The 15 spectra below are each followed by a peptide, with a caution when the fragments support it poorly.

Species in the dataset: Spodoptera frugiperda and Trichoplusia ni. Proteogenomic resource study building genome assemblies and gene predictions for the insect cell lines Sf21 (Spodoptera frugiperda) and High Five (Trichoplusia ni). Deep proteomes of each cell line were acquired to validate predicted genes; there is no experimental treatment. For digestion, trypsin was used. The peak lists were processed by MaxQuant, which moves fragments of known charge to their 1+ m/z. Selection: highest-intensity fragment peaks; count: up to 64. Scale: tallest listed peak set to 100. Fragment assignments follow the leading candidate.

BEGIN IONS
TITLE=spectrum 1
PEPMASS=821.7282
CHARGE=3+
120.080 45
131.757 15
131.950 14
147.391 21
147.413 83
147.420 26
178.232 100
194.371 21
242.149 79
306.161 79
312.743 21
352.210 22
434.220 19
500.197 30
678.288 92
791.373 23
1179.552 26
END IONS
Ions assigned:
306.161 → y2 +MR
678.288 → y6
791.373 → y7 +L
1179.552 → y10 +PYQ
242.149 → b2 +LQ
500.197 → int(PTGED)
Best candidate: LQLIDTTPTGEDPYQLGEADMR
Confidence: possible, 60%
Next best: none

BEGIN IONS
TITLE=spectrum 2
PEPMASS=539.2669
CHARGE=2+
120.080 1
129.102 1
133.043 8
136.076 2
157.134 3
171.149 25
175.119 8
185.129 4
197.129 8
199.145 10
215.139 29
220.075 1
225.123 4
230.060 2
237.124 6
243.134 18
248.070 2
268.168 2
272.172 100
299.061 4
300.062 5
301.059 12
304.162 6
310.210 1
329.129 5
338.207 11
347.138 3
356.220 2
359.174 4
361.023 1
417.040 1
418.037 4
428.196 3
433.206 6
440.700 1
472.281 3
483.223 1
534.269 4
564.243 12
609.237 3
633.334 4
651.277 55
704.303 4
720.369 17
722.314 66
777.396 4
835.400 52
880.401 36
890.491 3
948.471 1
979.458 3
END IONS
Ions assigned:
175.119 → y1 +R
304.162 → y2 +E
433.206 → y3 +E
564.243 → y4 +M
651.277 → y5 +S
722.314 → y6 +A
835.400 → y7 +L
243.134 → b2 +EL
356.220 → b3 +L
704.303 → y6-18
225.123 → b2-18
338.207 → b3-18
215.139 → a2
157.134 → int(LA-28)
185.129 → int(LA)
Best candidate: ELLASMEER
Confidence: confident, 99%
Next best: none
Modifications: none | Chemical formula: C44H76N12O17S | Theoretical neutral mass: 1076.5172 Da | Precursor error: +1.9 ppm | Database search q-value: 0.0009 | From protein: Kinesin-like protein KIF20B isoform X1 (LOC113499871, A0A7E5W7P1) | Location: 498-506 | Organism: Trichoplusia ni

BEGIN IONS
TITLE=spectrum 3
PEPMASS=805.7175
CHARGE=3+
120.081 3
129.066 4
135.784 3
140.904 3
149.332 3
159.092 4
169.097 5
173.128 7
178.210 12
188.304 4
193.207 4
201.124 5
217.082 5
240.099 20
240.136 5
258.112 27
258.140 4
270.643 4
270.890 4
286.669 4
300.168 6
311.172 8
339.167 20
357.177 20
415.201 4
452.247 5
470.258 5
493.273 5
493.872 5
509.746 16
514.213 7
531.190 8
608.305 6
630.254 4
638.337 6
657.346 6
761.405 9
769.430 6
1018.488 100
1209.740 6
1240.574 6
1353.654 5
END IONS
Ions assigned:
761.405 → y7
1018.488 → y9 +PC[+57.0215]
509.746 → y9(2+)
258.112 → b2 +EQ
357.177 → b3 +V
470.258 → b4 +L
769.430 → b6 +WL
300.168 → y5-18(2+)
657.346 → y6-17
240.099 → b2-18
339.167 → b3-18
452.247 → b4-18
638.337 → b5-18
169.097 → int(PA)
217.082 → int(SE)
514.213 → int(PASEE)
531.190 → int(PC[+57.0215]SGE)
630.254 → int(PC[+57.0215]SGEV)
159.092 → imm. W
Best candidate: EQVLWLDPASEEPC[+57.0215]SGEVLEK
Confidence: probable, 90%
Next best: none
Modifications: carbamidomethylation on C14 | Chemical formula: C105H163N25O38S | Theoretical neutral mass: 2414.1312 Da | Precursor error: -0.2 ppm | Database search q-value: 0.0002 | From protein: Cap-specific mRNA (nucleoside-2'-O-)-methyltransferase 1 (LOC113498702, A0A7E5W1W8) | Location: 229-249 | Organism: Trichoplusia ni

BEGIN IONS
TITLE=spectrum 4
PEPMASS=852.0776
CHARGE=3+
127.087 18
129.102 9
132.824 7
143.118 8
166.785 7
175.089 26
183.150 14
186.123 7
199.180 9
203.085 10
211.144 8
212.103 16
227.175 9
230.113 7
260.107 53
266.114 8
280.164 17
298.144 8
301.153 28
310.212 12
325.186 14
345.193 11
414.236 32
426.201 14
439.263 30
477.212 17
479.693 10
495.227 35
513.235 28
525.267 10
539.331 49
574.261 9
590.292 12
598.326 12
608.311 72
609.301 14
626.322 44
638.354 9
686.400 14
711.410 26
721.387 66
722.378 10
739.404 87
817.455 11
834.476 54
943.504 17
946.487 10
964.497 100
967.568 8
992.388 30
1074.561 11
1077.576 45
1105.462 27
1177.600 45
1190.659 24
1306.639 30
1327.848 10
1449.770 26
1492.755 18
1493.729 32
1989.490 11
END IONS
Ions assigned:
964.497 → y9
1077.576 → y10 +I
1190.659 → y11 +L
1449.770 → y13 +MQ
203.085 → b2 +AM
260.107 → b3 +G
992.388 → b9
1105.462 → b10 +I
129.102 → y1-18
946.487 → y9-18
175.089 → a2
Best candidate: AMGIC[+57.0215]SDQEIMQLIGTDDTSLKK
Confidence: probable, 90%
Next best: none
Modifications: carbamidomethylation on C5 | Chemical formula: C105H180N28O39S3 | Theoretical neutral mass: 2553.2125 Da | Precursor error: -0.6 ppm | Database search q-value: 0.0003 | From protein: DNA-directed RNA polymerase subunit beta (LOC113506057, A0A7E5WV50) | Location: 243-265 | Organism: Trichoplusia ni

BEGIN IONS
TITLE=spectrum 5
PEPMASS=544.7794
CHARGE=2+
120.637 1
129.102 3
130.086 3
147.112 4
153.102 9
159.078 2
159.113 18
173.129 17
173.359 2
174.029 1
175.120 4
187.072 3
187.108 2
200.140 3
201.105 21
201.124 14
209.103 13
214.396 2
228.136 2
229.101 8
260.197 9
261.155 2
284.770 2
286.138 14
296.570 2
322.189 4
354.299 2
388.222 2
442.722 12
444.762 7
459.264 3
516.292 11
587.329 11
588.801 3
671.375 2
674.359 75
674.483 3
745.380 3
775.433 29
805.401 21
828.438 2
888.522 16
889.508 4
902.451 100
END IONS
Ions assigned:
175.120 → y1 +R
459.264 → y5
516.292 → y6 +G
587.329 → y7 +A
674.359 → y8 +S
805.401 → y9 +M
902.451 → y10 +P
187.108 → b2 +SV
442.722 → y10-18(2+)
159.113 → a2
159.078 → int(SA)
201.105 → int(PM-28)
228.136 → int(GVA)
229.101 → int(PM)
Best candidate: SVPMSAGGVAGR
Confidence: confident, 99%
Next best: none
Modifications: none | Chemical formula: C44H77N15O15S | Theoretical neutral mass: 1087.5444 Da | Precursor error: -0.2 ppm | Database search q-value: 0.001

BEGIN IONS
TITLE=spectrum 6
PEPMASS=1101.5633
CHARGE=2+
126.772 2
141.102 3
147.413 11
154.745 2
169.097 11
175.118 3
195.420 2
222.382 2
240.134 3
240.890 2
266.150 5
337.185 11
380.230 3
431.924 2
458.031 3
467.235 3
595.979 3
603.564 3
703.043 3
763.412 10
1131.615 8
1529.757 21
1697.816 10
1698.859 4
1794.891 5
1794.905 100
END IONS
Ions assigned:
175.118 → y1 +R
763.412 → y6
1131.615 → y10
1529.757 → y14
1794.905 → y17 +PPA
169.097 → b2 +AP
240.134 → b3 +A
337.185 → b4 +P
141.102 → a2
266.150 → int(PAP)
Best candidate: APAPAPPAPADDSPLAPLSYQR
Confidence: probable, 90%
Next best: none
Modifications: none | Chemical formula: C99H152N26O31 | Theoretical neutral mass: 2201.1117 Da | Precursor error: +0.2 ppm | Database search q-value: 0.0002 | From protein: Serine/threonine protein phosphatase 2A regulatory subunit (LOC113498663, A0A7E5W221) | Location: 518-539 | Organism: Trichoplusia ni

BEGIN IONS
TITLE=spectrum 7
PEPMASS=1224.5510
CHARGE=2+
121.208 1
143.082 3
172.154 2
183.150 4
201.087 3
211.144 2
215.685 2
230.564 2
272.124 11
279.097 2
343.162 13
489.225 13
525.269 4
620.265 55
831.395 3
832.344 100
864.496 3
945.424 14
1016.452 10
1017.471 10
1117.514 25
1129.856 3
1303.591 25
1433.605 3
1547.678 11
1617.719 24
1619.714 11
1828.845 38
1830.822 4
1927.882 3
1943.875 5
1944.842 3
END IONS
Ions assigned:
489.225 → y4
620.265 → y5 +M
832.344 → y7 +PD
945.424 → y8 +L
1117.514 → y10 +TA
1303.591 → y11 +W
1617.719 → y14 +ANE
143.082 → b2 +AA
272.124 → b3 +E
343.162 → b4 +A
831.395 → b8
1828.845 → b17
183.150 → int(PI-28)
201.087 → int(AE)
211.144 → int(PI)
279.097 → int(YD)
525.269 → int(PIANE)
Best candidate: AAEAYDPIANEWTALPDMPC[+57.0215]GR
Confidence: confident, 99%
Next best: none
Modifications: carbamidomethylation on C20 | Chemical formula: C106H158N28O35S2 | Theoretical neutral mass: 2447.0886 Da | Precursor error: -0.5 ppm | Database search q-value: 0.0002 | From protein: Kelch-like protein diablo (LOC113493712, A0A7E5VGR5) | Location: 402-423 | Organism: Trichoplusia ni

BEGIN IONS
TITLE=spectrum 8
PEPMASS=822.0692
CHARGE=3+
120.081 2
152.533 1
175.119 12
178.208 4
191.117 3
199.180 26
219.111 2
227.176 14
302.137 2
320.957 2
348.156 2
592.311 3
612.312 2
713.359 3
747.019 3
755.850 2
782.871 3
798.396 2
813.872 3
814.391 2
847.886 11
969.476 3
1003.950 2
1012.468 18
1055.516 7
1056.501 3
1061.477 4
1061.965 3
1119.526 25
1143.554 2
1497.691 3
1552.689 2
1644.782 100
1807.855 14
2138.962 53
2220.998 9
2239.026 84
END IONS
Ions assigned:
175.119 → y1 +R
612.312 → y5
798.396 → y6 +W
847.886 → y13(2+)
1807.855 → y14 +I
1012.468 → y16(2+) +SE
2138.962 → y17 +D
1119.526 → y18(2+) +V
227.176 → b2 +II
1003.950 → y16-17(2+)
1061.477 → y17-17(2+)
2220.998 → y18-17
199.180 → a2
302.137 → int(VDS)
Best candidate: IIVDSEIMHEDDRLWPQPDR
Confidence: probable, 90%
Next best: none
Modifications: none | Chemical formula: C107H166N30O35S | Theoretical neutral mass: 2463.1853 Da | Precursor error: +0.2 ppm | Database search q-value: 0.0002

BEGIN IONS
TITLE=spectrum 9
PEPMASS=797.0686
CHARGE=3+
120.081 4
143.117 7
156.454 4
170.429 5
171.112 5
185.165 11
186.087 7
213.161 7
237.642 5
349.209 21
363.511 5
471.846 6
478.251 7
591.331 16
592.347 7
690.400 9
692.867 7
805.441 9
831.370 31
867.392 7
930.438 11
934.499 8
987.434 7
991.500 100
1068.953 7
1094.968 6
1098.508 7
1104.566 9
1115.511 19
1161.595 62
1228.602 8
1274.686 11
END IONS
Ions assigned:
349.209 → y3 +TTK
478.251 → y4 +E
591.331 → y5 +I
690.400 → y6 +V
805.441 → y7 +D
991.500 → y9 +GE
1104.566 → y10 +L
1161.595 → y11 +G
1274.686 → y12 +L
213.161 → b2 +VL
831.370 → b8
930.438 → b9 +V
1115.511 → b11 +GQ
1228.602 → b12 +L
692.867 → y13-18(2+)
1098.508 → b11-17
185.165 → a2
143.117 → int(LG-28)
171.112 → int(LG)
186.087 → int(GQ)
Best candidate: VLTC[+57.0215]GQGDVGQLGLGEDVIETTK
Confidence: confident, 99%
Next best: none
Modifications: carbamidomethylation on C4 | Chemical formula: C100H169N27O38S | Theoretical neutral mass: 2388.1843 Da | Precursor error: -0.1 ppm | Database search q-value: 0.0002 | From protein: Regulator of chromosome condensation-like (LOC113505125, A0A7E5WT37) | Location: 46-68 | Organism: Trichoplusia ni

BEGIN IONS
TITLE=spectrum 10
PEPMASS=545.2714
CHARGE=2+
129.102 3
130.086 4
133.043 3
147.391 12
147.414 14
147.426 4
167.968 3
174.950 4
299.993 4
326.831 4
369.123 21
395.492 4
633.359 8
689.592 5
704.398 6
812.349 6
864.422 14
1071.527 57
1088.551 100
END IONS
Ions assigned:
633.359 → y6
704.398 → y7 +A
864.422 → y8 +C[+57.0215]
129.102 → y1-18
130.086 → y1-17
369.123 → b3-17
812.349 → b8-18
133.043 → imm. C(cam)
Best candidate: QPC[+57.0215]AAQSSLK
Confidence: probable, 90%
Next best: none
Modifications: carbamidomethylation on C3 | Chemical formula: C44H76N14O16S | Theoretical neutral mass: 1088.5284 Da | Precursor error: -0.2 ppm | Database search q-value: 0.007

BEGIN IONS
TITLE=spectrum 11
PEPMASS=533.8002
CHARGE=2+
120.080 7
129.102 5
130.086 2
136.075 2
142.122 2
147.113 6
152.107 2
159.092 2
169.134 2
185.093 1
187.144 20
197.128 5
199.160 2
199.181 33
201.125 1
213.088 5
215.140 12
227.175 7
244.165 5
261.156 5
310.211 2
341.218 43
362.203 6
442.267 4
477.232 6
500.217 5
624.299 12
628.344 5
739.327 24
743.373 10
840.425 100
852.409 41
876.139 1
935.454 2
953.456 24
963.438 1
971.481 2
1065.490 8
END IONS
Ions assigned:
147.113 → y1 +K
244.165 → y2 +P
341.218 → y3 +P
442.267 → y4 +T
628.344 → y5 +W
743.373 → y6 +D
840.425 → y7 +P
227.175 → b2 +II
129.102 → y1-18
130.086 → y1-17
199.181 → a2
185.093 → int(PD-28)
213.088 → int(PD)
500.217 → int(PDWT)
159.092 → imm. W
Best candidate: IIPDWTPPK
Confidence: confident, 99%
Next best: none
Modifications: none | Chemical formula: C52H79N11O13 | Theoretical neutral mass: 1065.5859 Da | Precursor error: -0.0 ppm | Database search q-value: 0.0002

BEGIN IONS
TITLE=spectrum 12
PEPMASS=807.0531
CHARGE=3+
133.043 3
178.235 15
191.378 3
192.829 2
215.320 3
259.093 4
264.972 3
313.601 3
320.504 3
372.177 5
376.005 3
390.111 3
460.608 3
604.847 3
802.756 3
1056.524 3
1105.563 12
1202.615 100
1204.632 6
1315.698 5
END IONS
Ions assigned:
1105.563 → y9
1202.615 → y10 +P
1315.698 → y11 +L
390.111 → b3 +NDC[+57.0215]
259.093 → int(EE)
372.177 → int(LEE)
133.043 → imm. C(cam)
Best candidate: NDC[+57.0215]TLEEELLPPAYREDVQK
Confidence: possible, 60%
Next best: none

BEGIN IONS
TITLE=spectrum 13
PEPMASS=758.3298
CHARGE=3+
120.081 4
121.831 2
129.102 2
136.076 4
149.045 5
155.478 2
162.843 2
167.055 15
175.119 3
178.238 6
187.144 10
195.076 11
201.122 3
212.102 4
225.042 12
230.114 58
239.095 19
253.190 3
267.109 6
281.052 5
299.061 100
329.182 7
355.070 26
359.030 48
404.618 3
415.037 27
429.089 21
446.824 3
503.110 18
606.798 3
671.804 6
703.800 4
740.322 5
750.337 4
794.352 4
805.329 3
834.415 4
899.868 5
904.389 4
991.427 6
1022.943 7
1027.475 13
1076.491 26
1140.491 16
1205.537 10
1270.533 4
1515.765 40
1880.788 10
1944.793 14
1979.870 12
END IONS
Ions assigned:
175.119 → y1 +R
212.102 → y3(2+) +M[+15.9949]T
740.322 → y6 +TES
1140.491 → y11
703.800 → y13(2+) +HE
1944.793 → y17
230.114 → b2 +TQ
329.182 → b3 +V
1076.491 → y11-64
1205.537 → y12-64
671.804 → y13-64(2+)
1880.788 → y17-64
1979.870 → y18-64
120.081 → imm. F
Best candidate: TQVFFDEHEGGANTTESM[+15.9949]TR
Confidence: probable, 90%
Next best: none
Modifications: oxidation on M18 | Chemical formula: C94H141N27O37S | Theoretical neutral mass: 2271.9702 Da | Precursor error: -1.2 ppm | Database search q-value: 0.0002

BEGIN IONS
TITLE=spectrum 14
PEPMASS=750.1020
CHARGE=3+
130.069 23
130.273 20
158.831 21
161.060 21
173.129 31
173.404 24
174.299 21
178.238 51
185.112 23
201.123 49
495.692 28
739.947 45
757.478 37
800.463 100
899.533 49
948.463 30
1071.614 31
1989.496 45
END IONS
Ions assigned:
800.463 → y7
899.533 → y8 +V
1071.614 → y10 +TA
201.123 → b2 +TV
173.129 → a2
Best candidate: TVELTNIPPVLTAVQTVTPVR
Confidence: possible, 60%
Next best: none

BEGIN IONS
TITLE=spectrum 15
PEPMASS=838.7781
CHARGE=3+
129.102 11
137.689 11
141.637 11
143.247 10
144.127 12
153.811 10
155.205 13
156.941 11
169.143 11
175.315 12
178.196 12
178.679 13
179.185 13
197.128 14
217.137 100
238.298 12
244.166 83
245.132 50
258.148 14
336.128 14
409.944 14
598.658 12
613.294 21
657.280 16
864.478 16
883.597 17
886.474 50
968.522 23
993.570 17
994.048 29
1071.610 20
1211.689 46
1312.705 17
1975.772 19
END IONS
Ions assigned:
244.166 → y2 +PK
864.478 → y7
1211.689 → y10 +PHI
245.132 → b2 +ML
129.102 → y1-18
613.294 → b6-18
217.137 → a2
Best candidate: MLEGVTISQGGVMPHIEHQLLPK
Confidence: possible, 60%
Next best: none